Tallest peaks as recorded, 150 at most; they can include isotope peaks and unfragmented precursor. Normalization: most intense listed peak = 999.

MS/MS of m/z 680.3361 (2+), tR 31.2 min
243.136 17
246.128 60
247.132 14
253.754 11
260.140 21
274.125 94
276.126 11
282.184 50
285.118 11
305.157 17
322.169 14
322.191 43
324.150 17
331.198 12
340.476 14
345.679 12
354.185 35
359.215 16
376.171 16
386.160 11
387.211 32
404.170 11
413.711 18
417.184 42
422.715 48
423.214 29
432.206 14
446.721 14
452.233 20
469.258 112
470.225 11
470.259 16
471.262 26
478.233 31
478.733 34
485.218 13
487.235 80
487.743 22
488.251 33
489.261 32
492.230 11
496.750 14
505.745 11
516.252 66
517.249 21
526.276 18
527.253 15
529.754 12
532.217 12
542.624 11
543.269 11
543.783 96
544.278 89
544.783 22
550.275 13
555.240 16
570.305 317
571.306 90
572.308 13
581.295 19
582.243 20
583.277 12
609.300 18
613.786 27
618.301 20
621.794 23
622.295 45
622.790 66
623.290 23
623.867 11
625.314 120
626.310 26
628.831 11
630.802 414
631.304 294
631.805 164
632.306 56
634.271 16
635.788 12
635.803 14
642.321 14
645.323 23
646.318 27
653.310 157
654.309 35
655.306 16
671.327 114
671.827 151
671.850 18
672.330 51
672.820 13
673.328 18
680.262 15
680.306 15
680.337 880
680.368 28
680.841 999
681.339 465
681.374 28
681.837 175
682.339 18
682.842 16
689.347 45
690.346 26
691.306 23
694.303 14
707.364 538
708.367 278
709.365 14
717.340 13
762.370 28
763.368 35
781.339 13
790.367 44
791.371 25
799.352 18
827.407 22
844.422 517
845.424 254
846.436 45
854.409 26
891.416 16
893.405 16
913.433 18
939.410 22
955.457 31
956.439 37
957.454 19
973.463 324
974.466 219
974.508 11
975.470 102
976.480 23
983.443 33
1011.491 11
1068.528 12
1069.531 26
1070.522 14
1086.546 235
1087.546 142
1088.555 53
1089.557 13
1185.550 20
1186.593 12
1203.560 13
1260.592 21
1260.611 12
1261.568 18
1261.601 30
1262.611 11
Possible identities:
1) VC(pam)IEHHTFFR [0.99]
Chemical formula: C62H90N18O15S | Monoisotopic mass: 1358.6554 Da | Mass error: +1.7 ppm | Matched intensity: 86% | Bond coverage: 9 of 9 | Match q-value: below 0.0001 | Protein's organism: Homo sapiens | Measured neutral mass: 1358.658 Da | Order taken from the database: none
What each peak is: precursor²⁺ isotope (680.841) | precursor²⁺ (680.337) | y5 (707.364) | y6 (844.422) | precursor²⁺ 2nd isotope (681.339) | y9²⁺ (630.802) | y7 (973.463) | y4 (570.305) | y9²⁺ isotope (631.304) | y5 isotope (708.367) | y6 isotope (845.424) | y8 (1086.546) | y7 isotope (974.466) | precursor²⁺ 3rd isotope (681.837) | y9²⁺ 2nd isotope (631.805) | b5 (653.310) | precursor-NH3²⁺ (671.827) | y8 isotope (1087.546) | a5 (625.314) | precursor-H2O²⁺ (671.327) | y3 (469.258) | y7 2nd isotope (975.470) | y8²⁺ (543.783) | b2 (274.125) | y4 isotope (571.306) | y7²⁺ (487.235) | b4 (516.252) | a2 (246.128) | y9²⁺ 3rd isotope (632.306) | y8 2nd isotope (1088.555) | precursor-NH3²⁺ isotope (672.330) | y6²⁺ (422.715) | y9-NH3²⁺ (622.295) | y5-H2O (689.347) | b6 (790.367) | y2 (322.191) | int C(pam)IE (417.184) | y7-NH3 (956.439) | b5 isotope (654.309) | y5²⁺ (354.185) | y7-H2O²⁺ isotope (478.733) | a4 (488.251) | b3 (387.211) | y7-H2O (955.457) | y7-H2O²⁺ (478.233) | y9 isotope (1261.601) | y6²⁺ isotope (423.214) | a6 (762.370) | y5-H2O isotope (690.346) | y8-NH3 (1069.531) | b6 isotope (791.371) | y7 3rd isotope (976.480) | y9-H2O²⁺ (621.794) | y6-NH3 (827.407) | y9 (1260.592) | int IEHH (517.249) | b9 (1185.550) | y3-NH3 (452.233) | y6-H2O²⁺ (413.711) | y2-NH3 (305.157) | int IE (243.136) | a3 (359.215) | b7 (891.416) | int HHT (376.171) | y3 isotope (470.259) | b5 2nd isotope (655.306) | y5 2nd isotope (709.365) | a2 isotope (247.132) | y8 3rd isotope (1089.557) | y4 2nd isotope (572.308) | y8-H2O (1068.528) | int EHH (404.170) | y9 2nd isotope (1262.611) | int EHH-H2O (386.160)

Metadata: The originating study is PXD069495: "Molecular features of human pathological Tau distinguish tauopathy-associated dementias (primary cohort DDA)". The sample was prepared from Homo sapiens. Digested with trypsin. Data acquired on timsTOF Pro.